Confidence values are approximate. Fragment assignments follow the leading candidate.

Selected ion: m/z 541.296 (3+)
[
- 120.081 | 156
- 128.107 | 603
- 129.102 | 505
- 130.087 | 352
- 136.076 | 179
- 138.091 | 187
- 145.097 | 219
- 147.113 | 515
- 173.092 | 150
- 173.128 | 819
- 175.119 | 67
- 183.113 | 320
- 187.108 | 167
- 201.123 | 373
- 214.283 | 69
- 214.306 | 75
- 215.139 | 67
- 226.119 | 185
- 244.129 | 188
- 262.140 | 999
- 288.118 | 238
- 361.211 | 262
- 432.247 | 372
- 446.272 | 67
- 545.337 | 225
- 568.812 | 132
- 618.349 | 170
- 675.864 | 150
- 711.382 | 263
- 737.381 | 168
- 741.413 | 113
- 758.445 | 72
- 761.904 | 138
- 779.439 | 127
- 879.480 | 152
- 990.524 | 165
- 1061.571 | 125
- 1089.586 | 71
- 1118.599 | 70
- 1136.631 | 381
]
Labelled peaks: -
Proposed peptides: no reliable match

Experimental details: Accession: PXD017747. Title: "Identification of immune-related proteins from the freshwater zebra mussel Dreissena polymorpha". The sample material stems from Dreissena polymorpha. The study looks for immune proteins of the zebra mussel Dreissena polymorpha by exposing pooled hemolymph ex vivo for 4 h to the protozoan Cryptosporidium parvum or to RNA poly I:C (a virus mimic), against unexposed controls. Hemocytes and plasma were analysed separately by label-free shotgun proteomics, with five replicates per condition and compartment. The digesting enzyme was trypsin. Recorded on Q Exactive HF.